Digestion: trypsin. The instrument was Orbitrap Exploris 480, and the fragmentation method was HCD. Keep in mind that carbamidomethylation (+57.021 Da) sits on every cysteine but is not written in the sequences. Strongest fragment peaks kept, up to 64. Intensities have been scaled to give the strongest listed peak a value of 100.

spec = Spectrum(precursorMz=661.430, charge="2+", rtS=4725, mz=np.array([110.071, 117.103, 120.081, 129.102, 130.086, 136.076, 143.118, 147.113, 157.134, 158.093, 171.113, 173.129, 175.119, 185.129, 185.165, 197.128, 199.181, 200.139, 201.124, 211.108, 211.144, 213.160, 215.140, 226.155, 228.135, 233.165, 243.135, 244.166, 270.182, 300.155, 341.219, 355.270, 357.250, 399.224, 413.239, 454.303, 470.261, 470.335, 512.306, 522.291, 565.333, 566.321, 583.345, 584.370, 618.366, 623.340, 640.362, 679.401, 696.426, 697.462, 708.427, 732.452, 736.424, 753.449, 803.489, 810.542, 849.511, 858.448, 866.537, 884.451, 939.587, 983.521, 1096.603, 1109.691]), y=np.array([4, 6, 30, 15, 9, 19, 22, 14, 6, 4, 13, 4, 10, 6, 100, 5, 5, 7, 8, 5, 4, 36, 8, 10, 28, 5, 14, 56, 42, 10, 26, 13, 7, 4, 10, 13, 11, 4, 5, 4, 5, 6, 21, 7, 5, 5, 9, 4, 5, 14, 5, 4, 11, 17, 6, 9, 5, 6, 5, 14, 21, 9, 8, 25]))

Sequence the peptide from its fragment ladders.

For the precursor at m/z 661.430 in charge state 2+, the neutral mass is 1320.845 Da.

y ions: C-terminus first, starting mass water plus a proton (19.018):
y1 147.113: +128.095 = K
y2 244.166: +97.053 = P
y3 357.250: +113.084 = L/I
y4 470.335: +113.085 = L/I
y5 584.370: +114.035 = N
y6 697.462: +113.092 = L/I
y7 810.542: +113.080 = L/I
y8 939.587: +129.045 = E
y10 1109.691: +170.104 = tentatively A + V, or G + L/I, order unknown
MH+ minus the last y ion: 212.16 = tentatively L/I + V, order unknown

Start at 1.007 (a proton) and follow the b series from the N-terminus:
b2 213.160: +212.153 = tentatively L/I + V, order unknown
b3 270.182: +57.022 = G
b5 512.306: +242.124 = tentatively E + L/I, or K + N, order unknown

Across the two ladders, b 270.182 to the complement of y 939.587: 113.09 = L/I

The steps fix {212.153}GLELLNLLPK, where a mass stands for residues that they leave open. L is written for L/I.

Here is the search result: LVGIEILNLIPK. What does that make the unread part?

212.153 Da is LV, whose residues add up to 212.152.
The peptide's calculated mass is 1320.838 Da.

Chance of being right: 99%
Matched peaks: 147.113 [y1], 244.166 [y2], 357.250 [y3], 470.335 [y4], 584.370 [y5], 697.462 [y6], 810.542 [y7], 939.587 [y8], 1109.691 [y10], 213.160 [b2], 270.182 [b3], 512.306 [b5], 129.102 [y1-H2O], 130.086 [y1-NH3], 226.155 [y2-H2O], 185.165 [a2], 143.118 [internal GI-CO], 171.113 [internal GI], 200.139 [internal LN-CO], 211.144 [internal IP], 215.140 [internal IE-CO], 228.135 [internal LN], 243.135 [internal IE], 300.155 [internal GIE], 341.219 [internal ILN], 399.224 [internal VGIE], 413.239 [internal GIEI], 454.303 [internal ILNL], 470.261 [internal EILN]